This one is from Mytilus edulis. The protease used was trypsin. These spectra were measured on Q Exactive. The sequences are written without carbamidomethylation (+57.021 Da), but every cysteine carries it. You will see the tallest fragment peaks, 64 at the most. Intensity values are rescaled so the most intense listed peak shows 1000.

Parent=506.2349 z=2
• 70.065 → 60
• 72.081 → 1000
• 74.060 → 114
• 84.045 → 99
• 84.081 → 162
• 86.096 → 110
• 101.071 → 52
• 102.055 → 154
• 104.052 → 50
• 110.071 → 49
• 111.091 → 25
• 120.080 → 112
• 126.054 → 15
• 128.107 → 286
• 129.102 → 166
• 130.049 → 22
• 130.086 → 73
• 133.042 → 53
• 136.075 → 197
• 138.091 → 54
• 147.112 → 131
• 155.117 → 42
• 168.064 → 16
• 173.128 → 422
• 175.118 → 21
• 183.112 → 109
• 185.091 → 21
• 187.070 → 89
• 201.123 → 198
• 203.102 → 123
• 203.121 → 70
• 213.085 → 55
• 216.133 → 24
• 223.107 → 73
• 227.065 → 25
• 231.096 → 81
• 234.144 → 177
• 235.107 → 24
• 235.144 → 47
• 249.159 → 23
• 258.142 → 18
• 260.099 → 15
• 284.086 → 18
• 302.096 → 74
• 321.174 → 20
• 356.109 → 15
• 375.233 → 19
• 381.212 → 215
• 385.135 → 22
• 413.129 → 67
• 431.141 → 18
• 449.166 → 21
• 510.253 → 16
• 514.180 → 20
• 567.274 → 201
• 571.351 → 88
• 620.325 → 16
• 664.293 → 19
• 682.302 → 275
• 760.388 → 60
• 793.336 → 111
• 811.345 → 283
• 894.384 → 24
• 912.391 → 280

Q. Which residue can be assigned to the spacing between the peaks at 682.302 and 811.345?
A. Between the peaks lies a gap of 129.043, matching glutamate (E), for which the residue mass is 129.043.

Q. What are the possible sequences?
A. VTEDGEFSK
Reliability: 99%

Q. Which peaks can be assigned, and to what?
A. 147.112: y1 | 234.144: y2 | 381.212: y3 | 510.253: y4 | 567.274: y5 | 682.302: y6 | 811.345: y7 | 912.391: y8 | 201.123: b2 | 129.102: y1-H2O | 130.086: y1-NH3 | 216.133: y2-H2O | 664.293: y6-H2O | 793.336: y7-H2O | 894.384: y8-H2O | 183.112: b2-H2O | 173.128: a2 | 187.070: internal GE | 203.102: internal TE-CO | 213.085: internal TE-H2O | 231.096: internal TE | 235.107: internal FS | 284.086: internal EDG-H2O | 302.096: internal EDG | 431.141: internal EDGE | 449.166: internal DGEF | 72.081: V immonium | 74.060: T immonium | 84.045: E-H2O immonium | 84.081: K-NH3 immonium | 102.055: E immonium | 120.080: F immonium

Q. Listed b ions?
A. b2.

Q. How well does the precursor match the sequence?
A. With a calculated m/z of 506.2351, the error comes to -0.4 ppm.

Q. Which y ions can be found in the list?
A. y1, y2, y3, y4, y5, y6, y7 and y8.